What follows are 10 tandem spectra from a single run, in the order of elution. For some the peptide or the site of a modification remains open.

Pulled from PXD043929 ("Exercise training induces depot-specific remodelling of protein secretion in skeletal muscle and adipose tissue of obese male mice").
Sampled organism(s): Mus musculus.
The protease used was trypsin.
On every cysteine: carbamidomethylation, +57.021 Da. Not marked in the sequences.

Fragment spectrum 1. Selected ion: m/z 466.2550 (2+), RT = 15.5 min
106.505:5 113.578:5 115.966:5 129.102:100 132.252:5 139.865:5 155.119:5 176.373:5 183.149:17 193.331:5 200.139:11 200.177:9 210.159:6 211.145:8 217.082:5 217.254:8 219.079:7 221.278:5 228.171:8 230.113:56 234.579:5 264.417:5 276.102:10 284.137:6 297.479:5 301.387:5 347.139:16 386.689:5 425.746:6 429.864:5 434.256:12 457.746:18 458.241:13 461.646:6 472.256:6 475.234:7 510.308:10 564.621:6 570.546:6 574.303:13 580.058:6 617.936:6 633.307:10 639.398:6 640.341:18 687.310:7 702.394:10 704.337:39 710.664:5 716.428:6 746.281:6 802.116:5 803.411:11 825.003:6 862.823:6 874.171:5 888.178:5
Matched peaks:
- y2, 230.113
- y7, 704.337
- y7-CH4SO, 640.341
- prec-NH3++, 457.746
- internal AGM[Oxidation]A, 347.139
- b6, 574.303
- prec-CH4SO++, 434.256
- y8, 803.411
- y6, 633.307
- b7, 702.394
- internal AGM[Oxidation], 276.102
- a2, 200.177
- b2, 228.171
- b2-NH3, 211.145
- y7-NH3, 687.310
- b2-H2O, 210.159
Ranked matches:
#1 KVAGM[Oxidation]AKPN [very strong]

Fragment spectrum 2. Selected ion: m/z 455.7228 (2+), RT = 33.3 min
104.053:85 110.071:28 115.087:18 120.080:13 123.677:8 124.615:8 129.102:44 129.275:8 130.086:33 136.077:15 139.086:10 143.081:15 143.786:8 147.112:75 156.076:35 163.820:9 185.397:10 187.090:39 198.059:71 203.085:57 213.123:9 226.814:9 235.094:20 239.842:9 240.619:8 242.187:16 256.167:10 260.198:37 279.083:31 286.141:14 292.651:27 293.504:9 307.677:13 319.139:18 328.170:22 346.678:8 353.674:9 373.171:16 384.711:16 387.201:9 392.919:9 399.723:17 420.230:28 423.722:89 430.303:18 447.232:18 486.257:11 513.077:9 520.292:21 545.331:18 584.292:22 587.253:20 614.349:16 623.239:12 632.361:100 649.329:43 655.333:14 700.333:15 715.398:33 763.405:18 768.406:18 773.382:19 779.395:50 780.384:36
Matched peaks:
- y6, 632.361
- prec-CH4SO++, 423.722
- immonium M, 104.053
- y1, 147.112
- y7, 779.395
- y1-H2O, 129.102
- y2, 260.198
- y7-CH4SO, 715.398
- y1-NH3, 130.086
- b2, 279.083
- y5, 545.331
- y4, 430.303
- internal SN[Deamidated]GI, 373.171
- y2-H2O, 242.187
- y6-H2O, 614.349
- b7-CH4SO, 700.333
- internal N[Deamidated]GI, 286.141
- y6-H2O++, 307.677
Ranked matches:
#1 MM[Oxidation]SN[Deamidated]GILK [weak]
#2 M[Oxidation]MSN[Deamidated]GILK [very weak]
Positional isomers that this scan does not fully resolve.

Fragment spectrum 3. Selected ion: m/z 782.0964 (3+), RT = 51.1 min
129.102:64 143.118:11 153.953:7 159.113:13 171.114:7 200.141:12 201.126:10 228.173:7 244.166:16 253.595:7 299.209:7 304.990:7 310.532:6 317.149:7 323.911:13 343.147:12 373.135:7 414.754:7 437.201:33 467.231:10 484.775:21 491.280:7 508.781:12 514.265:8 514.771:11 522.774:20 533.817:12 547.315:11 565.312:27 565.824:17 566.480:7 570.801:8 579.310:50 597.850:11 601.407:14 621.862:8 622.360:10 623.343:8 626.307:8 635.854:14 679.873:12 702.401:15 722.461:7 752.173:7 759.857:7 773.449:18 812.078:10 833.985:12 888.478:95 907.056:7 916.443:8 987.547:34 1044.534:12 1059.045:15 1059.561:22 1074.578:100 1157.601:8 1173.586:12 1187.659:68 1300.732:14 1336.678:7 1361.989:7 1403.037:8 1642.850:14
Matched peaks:
- y10, 1074.578
- y8, 888.478
- y11, 1187.659
- b11++, 579.310
- y9, 987.547
- b10++, 522.774
- y7, 773.449
- b7, 702.401
- y20++, 1059.045
- y12, 1300.732
- y5, 601.407
- b12++, 635.854
- b10, 1044.534
- internal VA-CO, 143.118
- b11, 1157.601
- b11-NH3++, 570.801
- b10-NH3++, 514.265
- b2, 228.173
- internal VA, 171.114
- b3, 299.209
Ranked matches:
#1 KVAGM[Oxidation]AKPNMIISVN[Deamidated]GDLVTIR [strong]

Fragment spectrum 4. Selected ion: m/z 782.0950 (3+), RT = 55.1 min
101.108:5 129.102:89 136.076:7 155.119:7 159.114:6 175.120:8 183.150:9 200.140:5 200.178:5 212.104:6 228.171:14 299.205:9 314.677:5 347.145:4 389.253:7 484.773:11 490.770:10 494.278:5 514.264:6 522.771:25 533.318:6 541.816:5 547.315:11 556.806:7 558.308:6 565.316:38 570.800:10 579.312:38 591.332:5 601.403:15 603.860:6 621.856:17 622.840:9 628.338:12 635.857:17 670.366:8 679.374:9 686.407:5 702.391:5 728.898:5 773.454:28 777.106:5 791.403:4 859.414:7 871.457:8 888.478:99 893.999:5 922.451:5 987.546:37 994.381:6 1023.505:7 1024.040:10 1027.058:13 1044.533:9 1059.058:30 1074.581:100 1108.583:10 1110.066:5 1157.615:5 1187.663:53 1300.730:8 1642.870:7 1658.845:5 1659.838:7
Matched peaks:
- y10, 1074.581
- y8, 888.478
- y11, 1187.663
- b11++, 579.312
- y9, 987.546
- y20++, 1059.058
- y7, 773.454
- b10++, 522.771
- b12++, 635.857
- y5, 601.403
- b2, 228.171
- y20-CH4SO++, 1027.058
- b11-NH3++, 570.800
- y21++, 1108.583
- b3, 299.205
- b13++, 679.374
- b10, 1044.533
- b13-H2O++, 670.366
- y12, 1300.730
- y1, 175.120
- y8-NH3, 871.457
- y3, 389.253
- internal PN, 212.104
- b6, 558.308
- b10-NH3++, 514.264
- y9++, 494.278
- y16++, 893.999
- b11, 1157.615
- a2, 200.178
- internal AK, 200.140
- b7, 686.407
- b14++, 728.898
- a1, 101.108
Ranked matches:
#1 KVAGMAKPNM[Oxidation]IISVN[Deamidated]GDLVTIR [moderate]
#2 KVAGMAKP[Oxidation]NMIISVN[Deamidated]GDLVTIR [very weak]
#3 KVAGM[Oxidation]AKPNMIISVN[Deamidated]GDLVTIR [very weak]
Positional isomers that this scan does not fully resolve.

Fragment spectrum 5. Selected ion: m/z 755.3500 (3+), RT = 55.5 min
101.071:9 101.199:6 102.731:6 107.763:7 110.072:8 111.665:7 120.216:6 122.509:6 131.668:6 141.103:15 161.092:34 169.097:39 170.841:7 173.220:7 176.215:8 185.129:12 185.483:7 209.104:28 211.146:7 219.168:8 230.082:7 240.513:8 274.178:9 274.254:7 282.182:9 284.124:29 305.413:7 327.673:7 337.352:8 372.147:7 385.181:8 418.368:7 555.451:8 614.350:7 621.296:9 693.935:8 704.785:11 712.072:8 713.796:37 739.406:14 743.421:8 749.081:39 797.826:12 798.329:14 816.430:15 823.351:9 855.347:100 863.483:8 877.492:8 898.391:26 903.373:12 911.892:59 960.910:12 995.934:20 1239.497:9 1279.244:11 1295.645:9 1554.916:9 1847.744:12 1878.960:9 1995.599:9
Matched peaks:
- b15++, 855.347
- b16++, 911.892
- b12++, 713.796
- y2, 161.092
- internal PAD, 284.124
- b2, 209.104
- b18++, 995.934
- b14++ isotope, 798.329
- b14++, 797.826
- b12-H2O++, 704.785
- y3, 274.178
- internal LPA, 282.182
- immonium H, 110.072
Ranked matches:
#1 AHCLSEVEHDTM[Oxidation]PADLPAIAA [strong]

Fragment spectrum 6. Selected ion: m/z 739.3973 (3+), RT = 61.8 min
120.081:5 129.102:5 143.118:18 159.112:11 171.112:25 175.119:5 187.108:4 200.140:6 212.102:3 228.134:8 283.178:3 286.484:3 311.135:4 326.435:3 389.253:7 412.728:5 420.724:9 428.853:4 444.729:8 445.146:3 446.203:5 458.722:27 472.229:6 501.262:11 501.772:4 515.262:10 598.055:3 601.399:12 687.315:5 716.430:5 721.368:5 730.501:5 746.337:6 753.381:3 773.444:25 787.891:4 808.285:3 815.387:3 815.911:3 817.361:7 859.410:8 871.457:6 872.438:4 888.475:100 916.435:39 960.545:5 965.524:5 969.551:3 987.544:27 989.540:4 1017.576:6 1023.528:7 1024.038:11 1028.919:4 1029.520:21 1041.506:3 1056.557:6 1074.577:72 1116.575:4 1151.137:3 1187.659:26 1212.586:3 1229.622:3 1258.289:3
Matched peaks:
- y8, 888.475
- y10, 1074.577
- b9, 916.435
- b9++, 458.722
- y9, 987.544
- y11, 1187.659
- b2, 171.112
- y7, 773.444
- b10, 1029.520
- a2, 143.118
- y5, 601.399
- y19++ isotope, 1024.038
- internal SV-CO, 159.112
- b10++, 515.262
- b3, 228.134
- y3, 389.253
- y19++, 1023.528
- y10-H2O, 1056.557
- y8-NH3, 871.457
- a3, 200.140
- b5, 446.203
- y6, 716.430
- y1, 175.119
- b10-CH4SO, 965.524
- internal SV, 187.108
- b12, 1229.622
- internal PN, 212.102
Ranked matches:
#1 VAGM[Oxidation]AKPNMIISVN[Deamidated]GDLVTIR [strong]
#2 VAGMAKPNM[Oxidation]IISVN[Deamidated]GDLVTIR [very weak]
Positional isomers that this scan does not fully resolve.

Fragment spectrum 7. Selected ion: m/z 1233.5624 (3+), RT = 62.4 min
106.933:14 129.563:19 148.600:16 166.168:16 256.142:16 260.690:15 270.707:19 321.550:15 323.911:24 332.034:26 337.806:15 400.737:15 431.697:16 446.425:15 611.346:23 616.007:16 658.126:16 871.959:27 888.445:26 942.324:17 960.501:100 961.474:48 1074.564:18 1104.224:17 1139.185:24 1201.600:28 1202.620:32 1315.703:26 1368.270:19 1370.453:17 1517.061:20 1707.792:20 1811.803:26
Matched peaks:
- y9, 961.474
- y11, 1202.620
- y12, 1315.703
- y16-NH3++, 888.445
- y10, 1074.564
Ranked matches:
#1 NGNPNGEGLPHWPEYDEQEGYLQIGATTQ[Deamidated]QAQR [very weak]
#2 NGNPNGEGLPHWPEYDEQEGYLQIGATTQQAQ[Deamidated]R [very weak]
#3 NGNPNGEGLPHWPEYDEQEGYLQIGATTQQ[Deamidated]AQR [very weak]
Positional isomers that this scan does not fully resolve.

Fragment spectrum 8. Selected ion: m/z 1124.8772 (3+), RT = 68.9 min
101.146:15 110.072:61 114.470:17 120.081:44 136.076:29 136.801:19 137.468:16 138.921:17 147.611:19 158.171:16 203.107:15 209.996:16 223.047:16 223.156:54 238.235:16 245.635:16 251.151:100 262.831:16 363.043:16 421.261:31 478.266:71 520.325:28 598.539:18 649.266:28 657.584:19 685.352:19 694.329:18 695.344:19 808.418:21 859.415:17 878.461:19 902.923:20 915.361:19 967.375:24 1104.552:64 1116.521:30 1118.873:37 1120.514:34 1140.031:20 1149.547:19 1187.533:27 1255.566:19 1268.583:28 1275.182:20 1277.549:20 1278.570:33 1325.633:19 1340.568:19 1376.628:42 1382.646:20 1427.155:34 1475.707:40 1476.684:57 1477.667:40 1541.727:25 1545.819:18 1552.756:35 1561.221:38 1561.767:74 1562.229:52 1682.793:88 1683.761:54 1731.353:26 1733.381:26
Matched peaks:
- b2, 251.151
- y14, 1682.793
- y27++, 1561.767
- immonium H, 110.072
- y25++, 1476.684
- a2, 223.156
- immonium F, 120.081
- prec-H2O+++, 1118.873
- y27-H2O++, 1552.756
- y24++, 1427.155
- b4, 421.261
- immonium Y, 136.076
- b5, 520.325
- y22-NH3++, 1325.633
Ranked matches:
#1 HLGIVGECN[Deamidated]IQFALHPTSMEYCIIEVNAR [very weak]
#2 HLGIVGECNIQ[Deamidated]FALHPTSMEYCIIEVNAR [very weak]
#3 HLGIVGECNIQFALHPTSMEYCIIEVN[Deamidated]AR [very weak]
Positional isomers that this scan does not fully resolve.

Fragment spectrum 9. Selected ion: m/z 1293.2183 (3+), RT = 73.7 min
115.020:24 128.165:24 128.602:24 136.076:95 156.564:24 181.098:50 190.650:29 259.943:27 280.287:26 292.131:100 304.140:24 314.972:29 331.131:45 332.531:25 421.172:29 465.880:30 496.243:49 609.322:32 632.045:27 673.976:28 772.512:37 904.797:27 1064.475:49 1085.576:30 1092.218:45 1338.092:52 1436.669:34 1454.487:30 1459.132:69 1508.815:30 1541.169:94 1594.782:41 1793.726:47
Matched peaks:
- b2, 292.131
- immonium Y, 136.076
- y4, 496.243
- y18++, 1064.475
- y5, 609.322
- b3, 421.172
Ranked matches:
#1 YQEDTCYGDAGSAFAIHDMEEDTWYAAGILSFDK with an M+1 precursor [weak]

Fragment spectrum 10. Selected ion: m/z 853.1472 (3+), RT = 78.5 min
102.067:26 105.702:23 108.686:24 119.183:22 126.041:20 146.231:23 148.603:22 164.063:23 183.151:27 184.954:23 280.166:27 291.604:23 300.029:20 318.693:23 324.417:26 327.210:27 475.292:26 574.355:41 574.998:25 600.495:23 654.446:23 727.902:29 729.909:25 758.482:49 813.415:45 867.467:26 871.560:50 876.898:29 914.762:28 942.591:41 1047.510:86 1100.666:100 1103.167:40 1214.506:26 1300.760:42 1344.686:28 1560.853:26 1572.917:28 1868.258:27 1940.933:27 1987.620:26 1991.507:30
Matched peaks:
- y12, 1100.666
- b9, 1047.510
- y9, 871.560
- y8, 758.482
- b7, 813.415
- y14, 1300.760
- y10, 942.591
- y6, 574.355
- b12, 1344.686
- y5, 475.292
Ranked matches:
#1 N[Deamidated]QDKNIVFSPLSISAALALVSLGAK [weak]
#2 NQDKN[Deamidated]IVFSPLSISAALALVSLGAK [very weak]
#3 NQ[Deamidated]DKNIVFSPLSISAALALVSLGAK [very weak]
Positional isomers that this scan does not fully resolve.